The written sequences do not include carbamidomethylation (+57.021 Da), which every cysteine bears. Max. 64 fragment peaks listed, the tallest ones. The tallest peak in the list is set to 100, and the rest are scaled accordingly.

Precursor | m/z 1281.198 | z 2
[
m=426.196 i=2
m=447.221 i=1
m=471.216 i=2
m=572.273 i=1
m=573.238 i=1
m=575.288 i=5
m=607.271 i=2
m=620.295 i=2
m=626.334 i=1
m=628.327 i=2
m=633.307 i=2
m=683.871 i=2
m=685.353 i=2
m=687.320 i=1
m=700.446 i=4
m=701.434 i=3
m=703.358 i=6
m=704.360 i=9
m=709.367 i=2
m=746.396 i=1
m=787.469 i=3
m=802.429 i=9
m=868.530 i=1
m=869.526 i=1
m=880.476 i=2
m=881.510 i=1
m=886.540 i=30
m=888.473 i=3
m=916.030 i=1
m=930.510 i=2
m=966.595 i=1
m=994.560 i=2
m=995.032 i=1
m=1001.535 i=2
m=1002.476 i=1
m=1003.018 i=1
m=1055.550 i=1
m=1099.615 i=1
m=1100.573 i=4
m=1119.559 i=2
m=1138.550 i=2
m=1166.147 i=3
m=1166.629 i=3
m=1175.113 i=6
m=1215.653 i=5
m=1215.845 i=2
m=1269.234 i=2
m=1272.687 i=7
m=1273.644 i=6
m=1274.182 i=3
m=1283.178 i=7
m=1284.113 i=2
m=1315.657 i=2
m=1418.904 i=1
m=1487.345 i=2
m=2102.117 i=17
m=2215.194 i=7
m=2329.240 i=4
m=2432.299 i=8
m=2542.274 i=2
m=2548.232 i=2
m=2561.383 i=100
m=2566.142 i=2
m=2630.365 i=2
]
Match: IVYKPVSVPGQTLETFVGADINTI (90%)
Formula: C118H189N27O36 | Theoretical neutral mass: 2560.3789 Da | Intensity explained: 64% | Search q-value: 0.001 | From protein: Collagen alpha-1(XIV) chain (Col14a1, Q80X19) | Organism: Mus musculus | Observed mass: 2560.381 Da | Order not fixed by the main ion series: I1-V2, Y3-V6, P9-F16, G18-D20
Labelled peaks:
[
m=426.196 i=2 none
m=447.221 i=1 none
m=471.216 i=2 none
m=572.273 i=1 none
m=573.238 i=1 none
m=575.288 i=5 none
m=607.271 i=2 none
m=620.295 i=2 none
m=626.334 i=1 none
m=628.327 i=2 y6-H2O
m=633.307 i=2 none
m=683.871 i=2 none
m=685.353 i=2 y7-H2O
m=687.320 i=1 none
m=700.446 i=4 b6
m=701.434 i=3 none
m=703.358 i=6 y7
m=704.360 i=9 none
m=709.367 i=2 none
m=746.396 i=1 none
m=787.469 i=3 b7
m=802.429 i=9 y8
m=868.530 i=1 b8-H2O
m=869.526 i=1 b8-H2O isotope
m=880.476 i=2 b16++
m=881.510 i=1 none
m=886.540 i=30 b8
m=888.473 i=3 none
m=916.030 i=1 none
m=930.510 i=2 none
m=966.595 i=1 none
m=994.560 i=2 none
m=995.032 i=1 none
m=1001.535 i=2 none
m=1002.476 i=1 none
m=1003.018 i=1 none
m=1055.550 i=1 none
m=1099.615 i=1 none
m=1100.573 i=4 none
m=1119.559 i=2 none
m=1138.550 i=2 none
m=1166.147 i=3 none
m=1166.629 i=3 none
m=1175.113 i=6 y22++
m=1215.653 i=5 b23++
m=1215.845 i=2 none
m=1269.234 i=2 none
m=1272.687 i=7 parent-NH3++
m=1273.644 i=6 none
m=1274.182 i=3 none
m=1283.178 i=7 none
m=1284.113 i=2 none
m=1315.657 i=2 none
m=1418.904 i=1 none
m=1487.345 i=2 none
m=2102.117 i=17 b20
m=2215.194 i=7 b21
m=2329.240 i=4 b22
m=2432.299 i=8 none
m=2542.274 i=2 none
m=2548.232 i=2 none
m=2561.383 i=100 parent
m=2566.142 i=2 none
m=2630.365 i=2 none
]

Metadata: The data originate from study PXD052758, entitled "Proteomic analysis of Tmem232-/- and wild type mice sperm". Organism(s): Mus musculus. Sample details: material: sperm from caudal epididymis; time: 8 weeks old; multiplexed genotypes: Tmem232 knockout and wild type. Proteolysis: trypsin. Instrument for these spectra: timsTOF Pro. Processing: isotope clusters collapsed and converted to charge 1; other peaks left as measured.